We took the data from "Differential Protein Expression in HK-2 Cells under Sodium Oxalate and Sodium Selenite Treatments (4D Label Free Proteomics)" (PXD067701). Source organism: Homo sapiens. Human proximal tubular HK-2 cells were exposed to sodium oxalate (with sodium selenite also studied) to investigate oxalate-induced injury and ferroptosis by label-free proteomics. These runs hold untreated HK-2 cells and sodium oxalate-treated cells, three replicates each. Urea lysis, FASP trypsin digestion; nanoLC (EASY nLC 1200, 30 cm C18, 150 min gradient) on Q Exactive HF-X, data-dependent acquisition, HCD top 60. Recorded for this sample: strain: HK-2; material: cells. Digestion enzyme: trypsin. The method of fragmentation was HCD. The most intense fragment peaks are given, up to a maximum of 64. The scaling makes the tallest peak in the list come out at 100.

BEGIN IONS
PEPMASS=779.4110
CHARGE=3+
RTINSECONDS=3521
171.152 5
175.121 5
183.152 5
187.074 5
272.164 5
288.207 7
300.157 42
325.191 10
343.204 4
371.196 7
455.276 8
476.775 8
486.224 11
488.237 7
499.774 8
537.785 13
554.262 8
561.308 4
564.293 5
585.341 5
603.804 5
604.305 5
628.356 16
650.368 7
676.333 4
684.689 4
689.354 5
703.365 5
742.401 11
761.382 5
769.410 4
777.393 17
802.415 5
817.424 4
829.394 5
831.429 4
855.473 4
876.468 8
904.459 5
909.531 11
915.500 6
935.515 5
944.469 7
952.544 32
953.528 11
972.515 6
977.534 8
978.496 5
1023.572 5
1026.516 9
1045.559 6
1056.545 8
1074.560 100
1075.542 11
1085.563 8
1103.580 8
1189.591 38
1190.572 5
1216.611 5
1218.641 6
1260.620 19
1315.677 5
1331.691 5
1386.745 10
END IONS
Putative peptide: SHHFHNAIYVLLSGAGGAEVTR
Posterior probability: 0.90
Modifications: none
Chemical formula: C104H158N32O30
Precursor error: +12.4 ppm
From protein: Torsin-4A (TOR4A, Q9NXH8)
Precursor neutral mass: 2335.211 Da
Interpreted peaks: [(175.121, "y1"), (554.262, "b9(2+)"), (603.804, "b10(2+)"), (604.305, "b10(2+) M+1"), (689.354, "y7"), (742.401, "y8-H2O"), (817.424, "y9"), (904.459, "y10"), (944.469, "b8"), (1056.545, "y20(2+)")]